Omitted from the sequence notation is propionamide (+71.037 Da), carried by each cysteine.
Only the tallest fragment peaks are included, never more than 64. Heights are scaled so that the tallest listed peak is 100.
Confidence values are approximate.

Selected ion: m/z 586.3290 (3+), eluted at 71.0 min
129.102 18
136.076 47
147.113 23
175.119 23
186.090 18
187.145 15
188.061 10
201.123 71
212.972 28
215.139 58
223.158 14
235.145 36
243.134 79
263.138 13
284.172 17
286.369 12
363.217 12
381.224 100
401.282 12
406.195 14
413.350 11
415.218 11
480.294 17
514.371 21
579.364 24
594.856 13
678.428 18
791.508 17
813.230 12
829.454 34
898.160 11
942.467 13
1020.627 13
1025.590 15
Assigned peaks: 129.102 y(1)-18; 136.076 imm Y; 147.113 y(1); 201.123 internal IS; 215.139 a(2); 235.145 internal YV-28; 243.134 b(2); 263.138 internal YV; 284.172 y(2); 381.224 y(3); 406.195 b(3); 480.294 y(4); 579.364 y(5); 678.428 y(6); 791.508 y(7); 1025.590 y(9)
Suggested sequence: LEYVGGISM(+15.99)LVVVPHK
P(correct): 99%
Mods: oxidation on M9
Elemental formula: C81H133N19O22S
Calculated mass: 1755.9593 Da
Error: +3.3 ppm
Matched intensity: 67%
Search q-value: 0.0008
Species: Bos taurus
Order taken from the database: L1-E2, V4-I7, S8-M9

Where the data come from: Sample species: Bos taurus. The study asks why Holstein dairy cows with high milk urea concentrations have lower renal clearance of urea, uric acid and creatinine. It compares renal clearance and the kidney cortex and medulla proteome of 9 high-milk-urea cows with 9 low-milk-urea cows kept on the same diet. Experimental condition: strain: German Holstein; material: kidney cortex and medulla; medium: total mixed ration, 15% crude protein. Proteins were cut into peptides with trypsin. MS/MS acquired on Q Exactive HF.